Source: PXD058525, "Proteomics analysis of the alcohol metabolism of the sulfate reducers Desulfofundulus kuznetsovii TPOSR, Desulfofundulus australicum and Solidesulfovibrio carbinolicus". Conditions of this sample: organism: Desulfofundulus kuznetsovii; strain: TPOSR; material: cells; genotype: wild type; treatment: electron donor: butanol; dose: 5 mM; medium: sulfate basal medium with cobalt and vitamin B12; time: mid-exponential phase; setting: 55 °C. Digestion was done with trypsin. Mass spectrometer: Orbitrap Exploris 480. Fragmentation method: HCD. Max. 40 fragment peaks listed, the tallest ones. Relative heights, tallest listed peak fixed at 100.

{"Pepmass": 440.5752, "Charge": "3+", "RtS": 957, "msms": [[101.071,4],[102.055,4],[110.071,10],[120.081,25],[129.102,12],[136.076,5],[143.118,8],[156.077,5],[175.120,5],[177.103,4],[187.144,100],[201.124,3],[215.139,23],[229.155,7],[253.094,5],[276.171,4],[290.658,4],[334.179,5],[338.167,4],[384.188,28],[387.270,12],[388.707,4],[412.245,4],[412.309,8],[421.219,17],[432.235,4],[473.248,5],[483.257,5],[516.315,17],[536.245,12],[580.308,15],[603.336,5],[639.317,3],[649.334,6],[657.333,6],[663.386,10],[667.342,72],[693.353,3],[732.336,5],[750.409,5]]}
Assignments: imm. F = 120.081, y4 = 516.315, y3 = 387.270, y5 = 663.386, b7 = 657.333, y10²⁺ = 603.336, y1 = 175.120, y6 = 750.409, b5 = 473.248, imm. E = 102.055, b7-H2O = 639.317
Ranking:
- GGTRTPSFELVR | 99%
PTMs: none
Explained intensity: 20%
Observed mass: 1318.704 Da
Order not shown by the fragments: T3-T5, L10-V11